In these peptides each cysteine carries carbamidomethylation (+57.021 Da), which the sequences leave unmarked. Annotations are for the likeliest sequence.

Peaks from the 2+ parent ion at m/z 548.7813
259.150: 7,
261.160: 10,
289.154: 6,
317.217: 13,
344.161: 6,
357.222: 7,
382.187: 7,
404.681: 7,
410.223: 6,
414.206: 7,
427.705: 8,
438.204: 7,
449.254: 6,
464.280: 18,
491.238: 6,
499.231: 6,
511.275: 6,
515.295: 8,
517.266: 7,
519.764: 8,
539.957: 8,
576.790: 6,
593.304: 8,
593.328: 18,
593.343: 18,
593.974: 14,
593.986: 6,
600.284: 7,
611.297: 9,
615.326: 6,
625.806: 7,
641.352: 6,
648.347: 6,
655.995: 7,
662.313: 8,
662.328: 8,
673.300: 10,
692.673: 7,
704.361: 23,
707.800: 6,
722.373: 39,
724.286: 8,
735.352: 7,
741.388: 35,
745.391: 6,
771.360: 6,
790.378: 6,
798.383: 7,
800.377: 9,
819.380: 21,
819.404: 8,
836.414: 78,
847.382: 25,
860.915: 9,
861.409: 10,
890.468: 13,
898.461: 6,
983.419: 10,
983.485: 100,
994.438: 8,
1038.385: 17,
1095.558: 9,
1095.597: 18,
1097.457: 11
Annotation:
m/z 317.22: y3
m/z 464.28: y4
m/z 593.33: y5
m/z 722.37: y6
m/z 836.41: y7
m/z 983.49: y8
m/z 261.16: b2
m/z 704.36: y6-H2O
Proposed peptides:
1. IFNEEFGIK - fairly confident, 90%
Modified residues: none; Molecular formula: C52H77N11O15; Calculated mass: 1095.5601 Da; Bonds covered: 6 of 8; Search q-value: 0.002; Protein match: ATP-dependent 6-phosphofructokinase (pfkA, A0A3M7L7P1); Location: 116-124; Observed mass: 1095.548 Da

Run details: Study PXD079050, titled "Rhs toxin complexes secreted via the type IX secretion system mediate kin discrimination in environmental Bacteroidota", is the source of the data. Derived from Chryseobacterium nematophagum. The study asks how Rhs toxin complexes (RtnA, RtnB, RtnC) of Chryseobacterium nematophagum are secreted and whether secretion depends on the type IX secretion system. Culture supernatant proteins (secretomes) from wild type and a T9SS mutant were compared by label-free proteomics, three replicates each. Recorded for this sample: material: culture supernatant (secreted proteins); time: overnight culture; extract: TCA precipitation. Digestion was done with trypsin. Spectra from timsTOF HT.